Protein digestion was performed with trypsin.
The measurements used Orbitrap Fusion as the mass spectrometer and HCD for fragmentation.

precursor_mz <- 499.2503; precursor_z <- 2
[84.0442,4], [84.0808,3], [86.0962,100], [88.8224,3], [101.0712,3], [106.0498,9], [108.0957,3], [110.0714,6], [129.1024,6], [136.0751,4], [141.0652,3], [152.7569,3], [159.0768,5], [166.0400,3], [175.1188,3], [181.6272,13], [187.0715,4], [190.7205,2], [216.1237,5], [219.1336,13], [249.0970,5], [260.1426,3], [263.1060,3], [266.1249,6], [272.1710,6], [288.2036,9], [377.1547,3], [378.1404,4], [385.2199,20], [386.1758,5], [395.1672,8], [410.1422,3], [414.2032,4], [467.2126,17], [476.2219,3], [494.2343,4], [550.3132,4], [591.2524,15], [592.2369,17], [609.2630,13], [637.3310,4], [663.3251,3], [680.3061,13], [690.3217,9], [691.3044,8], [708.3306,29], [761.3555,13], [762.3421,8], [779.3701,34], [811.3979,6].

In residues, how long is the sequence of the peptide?
Its length is 9 residues.

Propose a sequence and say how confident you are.
QHEVDVAIS
Probability correct: 99%

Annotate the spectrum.
86.0962 immonium L/I, 779.3701 b(7), 708.3306 b(6), 592.2369 b(5)-NH3, 591.2524 b(5)-H2O, 219.1336 y(2), 609.2630 b(5), 761.3555 b(7)-H2O, 690.3217 b(6)-H2O, 106.0498 y(1), 762.3421 b(7)-NH3, 691.3044 b(6)-NH3, 395.1672 b(3), 110.0714 immonium H, 266.1249 b(2), 249.0970 b(2)-NH3, 494.2343 b(4), 84.0442 immonium E-H2O, 378.1404 b(3)-NH3, 377.1547 b(3)-H2O, 476.2219 b(4)-H2O, 101.0712 a(1)

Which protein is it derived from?
3-oxoacyl-[acyl-carrier-protein] synthase I, chloroplastic (KAS1, P52410), residues 446 to 454; the same sequence is also encoded elsewhere (other genes: 1).

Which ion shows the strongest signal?
The identity of the m/z 86.0962 peak is immonium L/I: the immonium ion of leucine or isoleucine.

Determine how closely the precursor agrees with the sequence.
The calculated m/z equals 499.2511; accordingly, the error equals -1.6 ppm.

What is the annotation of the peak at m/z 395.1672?
The peak at m/z 395.1672 comes from b(3), that is, the first 3 residues (QHE), charge 1+.